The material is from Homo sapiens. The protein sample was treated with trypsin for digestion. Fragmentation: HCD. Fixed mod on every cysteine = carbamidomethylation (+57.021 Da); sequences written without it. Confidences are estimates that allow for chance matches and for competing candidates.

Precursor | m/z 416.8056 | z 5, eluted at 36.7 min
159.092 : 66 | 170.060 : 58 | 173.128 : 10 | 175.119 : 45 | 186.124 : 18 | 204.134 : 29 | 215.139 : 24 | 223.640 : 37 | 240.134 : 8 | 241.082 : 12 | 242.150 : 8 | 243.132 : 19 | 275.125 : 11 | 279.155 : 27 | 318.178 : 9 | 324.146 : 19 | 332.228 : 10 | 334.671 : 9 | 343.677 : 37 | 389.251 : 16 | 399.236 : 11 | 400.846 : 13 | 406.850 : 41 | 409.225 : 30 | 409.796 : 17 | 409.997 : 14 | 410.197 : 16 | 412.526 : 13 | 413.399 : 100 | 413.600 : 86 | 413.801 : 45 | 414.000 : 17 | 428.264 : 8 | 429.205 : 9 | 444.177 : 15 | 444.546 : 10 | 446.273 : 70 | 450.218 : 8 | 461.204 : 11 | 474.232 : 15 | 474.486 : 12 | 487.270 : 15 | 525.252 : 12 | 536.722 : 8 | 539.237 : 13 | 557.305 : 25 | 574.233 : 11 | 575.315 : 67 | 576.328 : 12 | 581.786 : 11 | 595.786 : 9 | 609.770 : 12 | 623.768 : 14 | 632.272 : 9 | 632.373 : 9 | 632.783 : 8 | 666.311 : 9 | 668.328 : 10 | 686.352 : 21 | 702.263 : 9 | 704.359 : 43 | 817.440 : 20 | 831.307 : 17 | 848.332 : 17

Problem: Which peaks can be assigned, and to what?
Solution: 204.134 (y2+ +GK); 332.228 (y3+ +K); 389.251 (y4+ +G); 446.273 (y5+ +G); 223.640 (y5++); 575.315 (y6+ +E); 704.359 (y7+ +E); 817.440 (y8+ +L); 409.225 (y8++); 487.270 (y10++ +GV); 324.146 (b2+ +WH); 461.204 (b3+ +H); 848.332 (b6+ +EEE); 186.124 (y2-H2O+); 557.305 (y6-H2O+); 279.155 (y6-H2O++); 686.352 (y7-H2O+); 343.677 (y7-H2O++); 574.233 (b9-NH3++); 623.768 (b10-NH3++); 413.399 (parent-NH3^5); 215.139 (internal LE-CO); 243.132 (internal LE); 275.125 (internal HH); 159.092 (Imm-W); 413.600 (parent-NH3^5 isotope); 413.801 (parent-NH3^5 2nd isotope); 414.000 (parent-NH3^5 3rd isotope)

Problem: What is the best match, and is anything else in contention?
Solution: WHHEEEKMGVLEEGGKGK (0.99)